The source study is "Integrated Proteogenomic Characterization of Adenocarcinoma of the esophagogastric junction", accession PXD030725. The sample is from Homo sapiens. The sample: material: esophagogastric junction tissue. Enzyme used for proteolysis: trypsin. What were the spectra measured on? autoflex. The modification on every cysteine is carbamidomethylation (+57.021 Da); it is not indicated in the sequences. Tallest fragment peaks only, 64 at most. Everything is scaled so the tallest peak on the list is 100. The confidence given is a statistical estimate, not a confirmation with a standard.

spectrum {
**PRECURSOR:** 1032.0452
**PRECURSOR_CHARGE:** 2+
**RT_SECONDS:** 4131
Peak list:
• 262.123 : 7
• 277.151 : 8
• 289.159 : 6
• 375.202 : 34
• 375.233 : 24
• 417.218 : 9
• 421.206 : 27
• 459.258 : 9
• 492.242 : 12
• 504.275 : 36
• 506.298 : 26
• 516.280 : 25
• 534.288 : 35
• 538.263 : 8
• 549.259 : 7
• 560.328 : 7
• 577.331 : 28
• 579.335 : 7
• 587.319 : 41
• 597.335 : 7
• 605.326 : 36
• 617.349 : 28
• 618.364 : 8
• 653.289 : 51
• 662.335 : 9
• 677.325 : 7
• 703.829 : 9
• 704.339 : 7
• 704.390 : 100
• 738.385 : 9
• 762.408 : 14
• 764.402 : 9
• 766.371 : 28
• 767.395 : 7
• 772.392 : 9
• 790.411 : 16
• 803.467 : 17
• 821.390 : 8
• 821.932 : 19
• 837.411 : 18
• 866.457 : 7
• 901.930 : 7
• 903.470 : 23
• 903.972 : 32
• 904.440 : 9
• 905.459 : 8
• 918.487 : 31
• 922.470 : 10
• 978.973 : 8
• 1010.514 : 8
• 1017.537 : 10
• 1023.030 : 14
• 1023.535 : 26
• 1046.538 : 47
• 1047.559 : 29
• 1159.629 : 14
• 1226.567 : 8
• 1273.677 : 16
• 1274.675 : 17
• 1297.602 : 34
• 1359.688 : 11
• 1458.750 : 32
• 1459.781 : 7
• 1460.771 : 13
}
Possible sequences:
* GSIYLAGQNIQDVSLESLR - high, 99%
Backbone bonds with an ion: 12 of 18; Species: Homo sapiens; Neutral mass: 2062.076 Da; Residues the ladder does not order: G1-I3, G7-Q8, S14-L15, S17-R19
Fragment ions:
  375.233 y3+
  421.206 b4+
  504.275 y4+
  506.298 a5+
  516.280 b5-H2O+
  534.288 b5+
  577.331 a6+
  587.319 b6-H2O+
  605.326 b6+
  704.390 y6+
  762.408 a8+
  772.392 b8-H2O+
  790.411 b8+
  803.467 y7+
  821.932 y15++
  903.470 y16++
  903.972 y16++ isotope
  904.440 b9+
  918.487 y8+
  1017.537 b10+
  1023.030 parent-H2O++
  1023.535 parent-NH3++
  1046.538 y9+
  1159.629 y10+
  1273.677 y11+
  1274.675 y11+ isotope
  1359.688 b13+
  1458.750 y13+